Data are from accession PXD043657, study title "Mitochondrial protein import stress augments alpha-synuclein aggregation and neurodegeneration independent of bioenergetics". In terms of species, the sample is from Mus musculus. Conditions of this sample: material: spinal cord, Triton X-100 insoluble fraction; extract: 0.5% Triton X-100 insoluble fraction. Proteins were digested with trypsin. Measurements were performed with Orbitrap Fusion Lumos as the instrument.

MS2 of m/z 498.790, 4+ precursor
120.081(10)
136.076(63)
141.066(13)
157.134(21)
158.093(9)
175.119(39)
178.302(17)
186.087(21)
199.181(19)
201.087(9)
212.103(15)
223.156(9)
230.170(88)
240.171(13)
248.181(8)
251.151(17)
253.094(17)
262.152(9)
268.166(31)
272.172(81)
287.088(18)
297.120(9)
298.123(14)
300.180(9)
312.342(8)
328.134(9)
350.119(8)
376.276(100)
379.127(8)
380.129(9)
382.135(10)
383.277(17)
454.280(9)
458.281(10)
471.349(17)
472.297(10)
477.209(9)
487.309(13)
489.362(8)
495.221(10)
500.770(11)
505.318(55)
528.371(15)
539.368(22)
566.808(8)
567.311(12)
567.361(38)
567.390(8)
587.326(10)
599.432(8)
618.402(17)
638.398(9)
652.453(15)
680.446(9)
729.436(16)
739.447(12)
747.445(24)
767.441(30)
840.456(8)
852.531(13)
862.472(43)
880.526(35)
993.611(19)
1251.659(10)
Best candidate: LLRPSLAELHDELEK[+229.1629] (0.99)
PTMs: a TMT 6/10/11-plex tag on K15
Calculated monoisotopic mass: 1991.1254 Da
Explained intensity: 45%
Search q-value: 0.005
Protein: Solute carrier family 12 member 2 (Slc12a2, P55012)
Protein positions: 231-245
Organism: Mus musculus
Observed mass: 1991.131 Da
Residues whose order the peaks leave open: L1-R3, P4-S5, A7-E8
Ions assigned: 199.181 [a2] | 230.170 [tag ion] | 376.276 [y1] | 382.135 [internal HDE] | 383.277 [b3] | 454.280 [internal LRPS] | 487.309 [y2-H2O] | 495.221 [internal ELHD] | 505.318 [y2] | 539.368 [a5] | 567.361 [b5] | 618.402 [y3] | 652.453 [a6] | 680.446 [b6] | 729.436 [y4-H2O] | 747.445 [y4] | 852.531 [a8] | 862.472 [y5] | 880.526 [b8] | 993.611 [b9]